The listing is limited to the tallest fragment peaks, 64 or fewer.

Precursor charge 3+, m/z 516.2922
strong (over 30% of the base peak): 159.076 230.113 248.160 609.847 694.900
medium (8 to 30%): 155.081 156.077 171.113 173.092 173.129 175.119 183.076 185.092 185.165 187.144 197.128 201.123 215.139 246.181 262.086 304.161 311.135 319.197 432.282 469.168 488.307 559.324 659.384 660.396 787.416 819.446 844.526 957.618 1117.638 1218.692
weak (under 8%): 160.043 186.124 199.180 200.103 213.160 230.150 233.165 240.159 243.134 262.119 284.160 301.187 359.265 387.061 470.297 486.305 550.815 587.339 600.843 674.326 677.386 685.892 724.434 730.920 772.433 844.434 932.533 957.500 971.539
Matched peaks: {"155.08": "int(AT-H2O)", "159.08": "b2", "171.11": "int(AV)", "173.09": "int(AT)", "173.13": "int(VT-CO)", "201.12": "int(VT)", "230.11": "b3", "230.15": "y2-H2O", "248.16": "y2", "262.09": "int(TC(cam))", "301.19": "y3-H2O", "319.20": "y3", "432.28": "y4", "550.82": "y9-NH3++", "559.32": "y9++", "600.84": "y10-H2O++", "609.85": "y10++", "659.38": "y11++", "685.89": "y12-H2O++", "694.90": "y12++", "844.53": "y7", "957.62": "y8", "1117.64": "y9", "1218.69": "y10"}
Possible sequences:
* SAAVTC(cam)LK(cam)NILATK 70%
Precursor neutral mass: 1545.855 Da

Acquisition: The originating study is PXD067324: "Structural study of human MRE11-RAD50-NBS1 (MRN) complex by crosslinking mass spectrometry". The sample was prepared from Homo sapiens. Sample details: material: purified recombinant MRN complex with ATM and DNA; strain: Expi293F (expression host); treatment: BS3 crosslinking with 80 bp dsDNA, ATP and ATM; extract: in-gel trypsin digest. The enzyme used for digestion was trypsin. MS instrument: Orbitrap Exploris 480. The peak lists were processed by MaxQuant, which moves fragments of known charge to their 1+ m/z.